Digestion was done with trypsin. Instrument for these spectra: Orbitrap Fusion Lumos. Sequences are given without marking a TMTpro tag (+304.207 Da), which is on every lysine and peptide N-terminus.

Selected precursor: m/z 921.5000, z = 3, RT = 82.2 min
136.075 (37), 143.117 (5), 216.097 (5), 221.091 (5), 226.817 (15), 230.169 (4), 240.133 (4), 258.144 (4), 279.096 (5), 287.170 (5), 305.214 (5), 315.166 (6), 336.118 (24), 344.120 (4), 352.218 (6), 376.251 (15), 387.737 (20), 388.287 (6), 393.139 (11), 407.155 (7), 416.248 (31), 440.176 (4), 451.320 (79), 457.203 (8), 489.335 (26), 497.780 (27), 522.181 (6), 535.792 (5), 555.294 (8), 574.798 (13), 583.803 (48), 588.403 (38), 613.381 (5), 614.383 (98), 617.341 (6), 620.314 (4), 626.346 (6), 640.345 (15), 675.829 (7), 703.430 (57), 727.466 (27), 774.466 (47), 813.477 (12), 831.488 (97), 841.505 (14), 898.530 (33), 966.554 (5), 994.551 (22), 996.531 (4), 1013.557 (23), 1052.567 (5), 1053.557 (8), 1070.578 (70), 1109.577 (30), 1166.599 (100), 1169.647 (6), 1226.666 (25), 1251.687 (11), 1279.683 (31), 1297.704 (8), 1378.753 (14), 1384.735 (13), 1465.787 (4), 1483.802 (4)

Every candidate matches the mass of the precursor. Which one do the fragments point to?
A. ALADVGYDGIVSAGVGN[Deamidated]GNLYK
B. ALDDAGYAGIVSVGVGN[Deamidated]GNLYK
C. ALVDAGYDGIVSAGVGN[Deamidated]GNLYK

The answer is C. Looking at matched b and y ions, we get 23 for A, 12 for B and 25 for C.

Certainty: 0.98
Annotation:
- immonium Y, 136.075
- internal-SAG, 216.097
- internal-GY, 221.091
- internal-VSA-H2O, 240.133
- internal-VSA, 258.144
- internal-YD, 279.096
- tag ion, 305.214
- internal-VSAG, 315.166
- internal-GYD, 336.118
- internal-GN[Deamidated]GN, 344.120
- b1, 376.251
- internal-GYDG, 393.139
- internal-DAGY, 407.155
- y1, 451.320
- b2, 489.335
- y7(2+), 535.792
- b3, 588.403
- y2, 614.383
- b4, 703.430
- y3, 727.466
- b5, 774.466
- b6-H2O, 813.477
- b6, 831.488
- y4, 841.505
- y5, 898.530
- a7, 966.554
- b7, 994.551
- y6-NH3, 996.531
- y6, 1013.557
- y7-NH3, 1053.557
- y7, 1070.578
- b8, 1109.577
- b9, 1166.599
- y8, 1169.647
- y9, 1226.666
- a10, 1251.687
- b10, 1279.683
- y10, 1297.704
- b11, 1378.753
- y11, 1384.735
- b12, 1465.787
- y12, 1483.802